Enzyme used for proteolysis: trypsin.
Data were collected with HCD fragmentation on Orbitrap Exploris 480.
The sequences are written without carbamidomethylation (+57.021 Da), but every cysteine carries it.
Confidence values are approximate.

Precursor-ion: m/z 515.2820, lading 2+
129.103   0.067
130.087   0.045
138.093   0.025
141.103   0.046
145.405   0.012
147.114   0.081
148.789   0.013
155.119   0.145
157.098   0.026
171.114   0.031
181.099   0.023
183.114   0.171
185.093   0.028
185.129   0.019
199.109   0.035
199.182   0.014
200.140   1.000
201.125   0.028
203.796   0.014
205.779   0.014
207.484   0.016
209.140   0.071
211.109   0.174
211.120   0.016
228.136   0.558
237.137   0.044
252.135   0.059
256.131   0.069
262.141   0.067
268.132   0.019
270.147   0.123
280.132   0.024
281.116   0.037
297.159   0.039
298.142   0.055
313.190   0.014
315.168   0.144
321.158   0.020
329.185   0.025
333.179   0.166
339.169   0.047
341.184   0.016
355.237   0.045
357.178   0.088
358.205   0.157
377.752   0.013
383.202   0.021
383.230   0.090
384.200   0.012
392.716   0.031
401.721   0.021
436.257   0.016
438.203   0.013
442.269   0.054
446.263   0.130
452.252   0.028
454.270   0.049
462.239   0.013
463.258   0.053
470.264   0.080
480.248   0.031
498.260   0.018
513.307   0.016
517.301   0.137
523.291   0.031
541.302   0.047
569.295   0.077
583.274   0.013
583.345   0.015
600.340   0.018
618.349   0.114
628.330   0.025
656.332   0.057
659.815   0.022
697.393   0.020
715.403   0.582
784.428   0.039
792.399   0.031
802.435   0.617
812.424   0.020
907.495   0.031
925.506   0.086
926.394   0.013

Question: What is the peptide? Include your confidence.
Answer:
1. NLSPTALADK (prob. 0.99)

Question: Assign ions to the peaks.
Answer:
y1-H2O	129.103
y1-NH3	130.087
y1	147.114
internal SP-CO	157.098
internal PT-CO	171.114
internal PT-H2O	181.099
internal LS-H2O	183.114
internal SP	185.093
internal AL	185.129
internal PT	199.109
a2	200.140
internal LS	201.125
b2-NH3	211.109
b2	228.136
internal PTA-H2O	252.135
y2	262.141
internal PTA	270.147
b3-H2O	297.159
b3-NH3	298.142
b3	315.168
y3	333.179
internal SPTA	357.178
y7 2+	358.205
internal PTAL	383.230
y8-H2O 2+	392.716
y8 2+	401.721
y4	446.263
internal PTALA	454.270
y5	517.301
internal PTALAD	569.295
y6-H2O	600.340
y6	618.349
b7	697.393
y7	715.403
y8-H2O	784.428
y8	802.435

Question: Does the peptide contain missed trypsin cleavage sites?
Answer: None present.

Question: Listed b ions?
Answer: b2, b3 and b7.

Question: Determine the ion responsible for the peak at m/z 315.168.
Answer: m/z 315.168: b3, the first 3 residues (NLS), charge 1+.